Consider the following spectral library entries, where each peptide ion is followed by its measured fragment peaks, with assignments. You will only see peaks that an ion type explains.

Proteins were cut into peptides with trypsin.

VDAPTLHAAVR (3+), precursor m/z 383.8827
[158.092,155] y1-NH3
[175.119,999] y1
[187.107,271] a2
[215.103,334] b2
[252.135,91] int(APT-H2O)
[270.143,89] int(APT)
[274.186,97] y2
[277.164,384] y5^2
[333.706,138] y6^2
[345.226,246] y3
[416.261,479] y4
[432.755,472] y8^2
[553.320,751] y5
[666.405,405] y6
[767.452,387] y7
[864.507,234] y8
ID confidence: 99%

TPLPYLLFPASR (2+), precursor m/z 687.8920
[120.081,135] F immonium
[136.076,200] Y immonium
[141.102,26] int(PA-CO)
[169.097,41] int(PA)
[171.113,444] a2
[175.119,147] y1
[183.149,154] int(PL-CO)
[199.108,478] b2
[211.145,89] int(PL)
[233.128,269] int(PY-CO)
[245.126,37] y2-NH3
[261.123,348] int(PY)
[262.151,40] y2
[277.155,36] int(YL)
[294.182,109] b3-H2O
[312.191,243] b3
[374.207,262] int(LPY)
[413.214,121] y4-NH3
[430.241,258] y4
[471.262,24] int(PLPY)
[487.293,73] int(LPYL)
[532.297,54] y9^2
[560.284,22] y5-NH3
[577.309,303] y5
[634.356,47] int(PYLLF)
[673.371,23] y6-NH3
[690.396,334] y6
[803.475,375] y7
[966.541,231] y8
[1046.573,30] y9-NH3
[1063.593,999] y9
[1176.670,130] y10
ID confidence: 99%

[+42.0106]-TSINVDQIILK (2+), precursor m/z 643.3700
[129.102,457] y1-H2O
[130.086,254] y1-NH3
[144.066,151] b1
[147.113,623] y1
[213.087,999] b2-H2O
[242.187,161] y2-H2O
[260.197,622] y2
[315.166,343] int(SIN)
[316.187,294] a3
[326.170,482] b3-H2O
[329.146,160] int(NVD)
[343.161,369] int(VDQ)
[344.182,259] b3
[357.177,682] int(DQI)
[373.280,737] y3
[456.245,249] int(VDQI)
[457.204,549] int(NVDQ)
[458.218,208] b4
[470.263,287] int(DQII)
[486.364,205] y4
[539.281,118] b5-H2O
[557.293,272] b5
[597.397,178] y5-NH3
[614.418,302] y5
[729.448,763] y6
[828.522,341] y7
[925.541,193] y8-NH3
[942.564,912] y8
ID confidence: 99%

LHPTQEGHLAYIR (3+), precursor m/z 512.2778
[136.076,744] Y immonium
[158.092,76] y1-NH3
[175.119,659] y1
[223.156,388] a2
[251.150,999] b2
[451.269,105] y3
[522.304,324] y4
[534.783,108] y9-H2O^2
[594.313,139] y10^2
[635.387,292] y5
[642.844,157] y11^2
[772.445,106] y6
[829.469,287] y7
[958.510,237] y8
[1086.570,140] y9
[1187.626,95] y10
ID confidence: 99%

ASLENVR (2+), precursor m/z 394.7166
[131.082,275] a2
[141.066,35] b2-H2O
[158.092,70] y1-NH3
[159.077,213] b2
[173.128,433] int(SL-CO)
[175.119,370] y1
[183.113,39] int(SL-H2O)
[201.124,87] int(SL)
[214.119,41] int(NV)
[215.139,129] int(LE-CO)
[226.081,28] int(EN-H2O)
[243.134,103] int(LE)
[244.092,50] int(EN)
[254.150,62] b3-H2O
[257.161,55] y2-NH3
[274.187,56] y2
[315.682,50] y5^2
[357.176,47] int(LEN)
[371.204,79] y3-NH3
[388.230,435] y3
[499.262,129] y4-H2O
[517.273,999] y4
[630.357,600] y5
[699.375,59] y6-H2O
[717.388,283] y6
ID confidence: 99%